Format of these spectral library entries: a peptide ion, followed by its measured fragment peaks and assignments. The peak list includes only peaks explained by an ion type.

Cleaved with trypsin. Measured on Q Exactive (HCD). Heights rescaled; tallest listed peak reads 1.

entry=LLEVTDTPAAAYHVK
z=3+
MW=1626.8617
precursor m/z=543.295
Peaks
129.1027 0.274 = y1-H2O
130.0864 0.152 = y1-NH3
136.0763 0.267 = Y immonium
147.1132 0.201 = y1
199.1810 1.000 = a2
227.1758 0.421 = b2
240.1347 0.057 = internal-PAA
246.1819 0.063 = y2
300.1191 0.091 = internal-TDT-H2O
311.1718 0.040 = internal-PAAA
312.1558 0.122 = internal-EVT-H2O
318.1290 0.117 = internal-TDT
330.1662 0.042 = internal-EVT
342.2042 0.041 = internal-LEV
356.2200 0.161 = b3
372.1687 0.104 = internal-AYH
383.2405 0.222 = y3
400.1964 0.062 = internal-YHV
428.7387 0.142 = y8²⁺
443.2071 0.067 = internal-AAYH
471.2375 0.048 = internal-AYHV
474.2368 0.040 = internal-PAAAY
546.3060 0.147 = y4
611.2911 0.160 = internal-PAAAYH
617.3384 0.171 = y5
671.3641 0.037 = b6
688.3810 0.289 = y6
759.4143 0.217 = y7
856.4691 0.607 = y8
957.5142 0.108 = y9
1072.5425 0.089 = y10
1173.6066 0.122 = y11
Chance of being right: 0.99

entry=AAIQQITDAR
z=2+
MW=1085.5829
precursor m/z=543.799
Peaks
143.0812 0.100 = b2
158.0929 0.078 = y1-NH3
175.1192 0.236 = y1
246.1564 1.000 = y2
256.1660 0.077 = b3
361.1832 0.069 = y3
370.2084 0.054 = internal-IQQ
384.2277 0.036 = b4
407.2160 0.088 = y7-H2O²⁺
462.2312 0.208 = y4
575.3159 0.406 = y5
685.3636 0.061 = y6-H2O
686.3505 0.118 = y6-NH3
703.3730 0.429 = y6
813.4224 0.073 = y7-H2O
814.4076 0.229 = y7-NH3
831.4343 0.353 = y7
944.5088 0.134 = y8
Chance of being right: 0.99